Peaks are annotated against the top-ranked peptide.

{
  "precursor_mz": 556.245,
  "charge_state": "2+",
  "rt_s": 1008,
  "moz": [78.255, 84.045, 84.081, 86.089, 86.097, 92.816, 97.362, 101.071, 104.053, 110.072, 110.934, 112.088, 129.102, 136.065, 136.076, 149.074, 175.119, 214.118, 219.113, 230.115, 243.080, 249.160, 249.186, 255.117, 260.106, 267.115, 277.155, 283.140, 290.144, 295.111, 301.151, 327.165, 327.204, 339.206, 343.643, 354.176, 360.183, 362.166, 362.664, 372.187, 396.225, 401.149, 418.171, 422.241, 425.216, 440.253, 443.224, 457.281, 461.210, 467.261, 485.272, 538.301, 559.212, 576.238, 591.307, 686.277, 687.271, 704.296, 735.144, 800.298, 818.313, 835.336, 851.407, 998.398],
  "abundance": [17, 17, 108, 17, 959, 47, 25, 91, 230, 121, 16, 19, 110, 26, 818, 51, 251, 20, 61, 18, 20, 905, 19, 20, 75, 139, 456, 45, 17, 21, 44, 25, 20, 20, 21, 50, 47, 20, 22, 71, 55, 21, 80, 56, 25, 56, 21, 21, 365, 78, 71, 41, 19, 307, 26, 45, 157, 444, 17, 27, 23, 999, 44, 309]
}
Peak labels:
- Imm-Q-NH3, 84.045
- Imm-L/I, 86.097
- Imm-Q, 101.071
- Imm-M, 104.053
- Imm-R-NH3, 112.088
- Imm-Y, 136.076
- y1, 175.119
- a2, 249.160
- int(MQ), 260.106
- int(YM-CO), 267.115
- b2, 277.155
- y2, 290.144
- int(YM), 295.111
- y6-H2O(2+), 343.643
- y7(2+), 418.171
- y4, 461.210
- y5-NH3, 559.212
- y5, 576.238
- y6-NH3, 687.271
- y6, 704.296
- y7-NH3, 818.313
- y7, 835.336
- y8, 998.398
Putative IDs: {"IYMQDGNDR": "firm"}
Mods: none | Elemental formula: C45H70N14O17S | Monoisotopic mass: 1110.4764 Da | Bonds covered: 7 of 8 | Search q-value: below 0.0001 | Precursor neutral mass: 1110.475 Da

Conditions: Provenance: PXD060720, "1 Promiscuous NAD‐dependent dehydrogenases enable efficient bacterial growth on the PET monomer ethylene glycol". The sample material stems from Paracoccus denitrificans SD1. Experimental condition: material: cells. Enzyme: trypsin. Instrument = Orbitrap Exploris 480; fragmentation = HCD.